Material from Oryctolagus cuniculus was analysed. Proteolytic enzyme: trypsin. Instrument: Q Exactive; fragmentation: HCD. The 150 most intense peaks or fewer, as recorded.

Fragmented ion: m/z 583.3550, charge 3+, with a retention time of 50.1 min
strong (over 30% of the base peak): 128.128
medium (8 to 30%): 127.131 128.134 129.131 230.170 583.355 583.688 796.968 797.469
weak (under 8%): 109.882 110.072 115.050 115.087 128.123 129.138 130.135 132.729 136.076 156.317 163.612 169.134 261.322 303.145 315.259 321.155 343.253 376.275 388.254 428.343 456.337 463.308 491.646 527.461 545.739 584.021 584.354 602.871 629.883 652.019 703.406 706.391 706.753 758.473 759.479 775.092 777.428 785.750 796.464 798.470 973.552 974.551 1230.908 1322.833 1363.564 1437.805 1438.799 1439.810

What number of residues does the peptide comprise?
It contains 12 residues.

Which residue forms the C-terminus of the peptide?
K, lysine.

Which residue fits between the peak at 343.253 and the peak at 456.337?
The residue mass of leucine or isoleucine (L/I) is 113.084, which matches the gap of 113.084.

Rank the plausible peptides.
(tmt)-IIYRPVAGGESK(tmt)
How sure: 99%

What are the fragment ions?
128.128: reporter
127.131: reporter
128.134: reporter
583.355: precursor+++
230.170: whole tag
583.688: precursor+++ isotope
129.131: reporter
758.473: b4-NH3
315.259: a1
456.337: b2
706.391: y5
129.138: reporter
343.253: b1
584.021: precursor+++ 2nd isotope
463.308: y2
973.552: y8
136.076: Y immonium
703.406: y11++
388.254: b4++
128.123: reporter
777.428: y6
584.354: precursor+++ 3rd isotope
759.479: b4-NH3 isotope
974.551: y8 isotope
130.135: reporter
376.275: y1
428.343: a2

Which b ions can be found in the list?
b1, b2 and b4.

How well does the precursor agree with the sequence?
Theoretical m/z = 583.3539, thus error = +1.9 ppm.

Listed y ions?
y1, y2, y5, y6, y8 and y11.

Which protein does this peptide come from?
Collagen alpha-1(XII) chain (COL12A1, G1T994), residues 755 to 766.